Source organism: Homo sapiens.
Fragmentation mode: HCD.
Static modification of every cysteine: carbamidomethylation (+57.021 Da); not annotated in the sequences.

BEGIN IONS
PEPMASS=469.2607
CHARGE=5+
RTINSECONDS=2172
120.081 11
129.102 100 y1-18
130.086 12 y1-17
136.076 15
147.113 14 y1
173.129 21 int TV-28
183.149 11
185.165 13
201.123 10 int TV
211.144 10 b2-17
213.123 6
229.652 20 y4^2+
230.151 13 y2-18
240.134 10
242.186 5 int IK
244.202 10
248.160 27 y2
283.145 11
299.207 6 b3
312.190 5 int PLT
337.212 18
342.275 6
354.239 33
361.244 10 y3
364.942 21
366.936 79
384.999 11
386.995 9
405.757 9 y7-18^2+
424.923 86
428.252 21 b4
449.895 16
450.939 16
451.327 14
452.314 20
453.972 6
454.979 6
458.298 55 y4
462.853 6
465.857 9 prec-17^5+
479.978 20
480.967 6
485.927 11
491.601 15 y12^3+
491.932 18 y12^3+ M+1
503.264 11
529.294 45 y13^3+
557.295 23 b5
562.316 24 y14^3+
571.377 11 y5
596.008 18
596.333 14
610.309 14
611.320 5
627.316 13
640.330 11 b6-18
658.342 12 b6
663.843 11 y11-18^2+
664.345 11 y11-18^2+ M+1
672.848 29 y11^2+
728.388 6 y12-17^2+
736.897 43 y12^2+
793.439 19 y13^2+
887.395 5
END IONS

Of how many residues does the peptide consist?
Length: 20 residues.

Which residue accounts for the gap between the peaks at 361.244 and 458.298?
The separation is 97.054, consistent with proline (P) at residue mass 97.053.

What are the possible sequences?
KVAEETVIKEEEEEKLPLTK, confident

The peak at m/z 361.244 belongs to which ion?
The peak at m/z 361.244 is assigned to y3, which represents the last 3 residues (LTK), charge 1+.

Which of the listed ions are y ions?
y1, y2, y3, y4, y5, y11, y12, y13 and y14.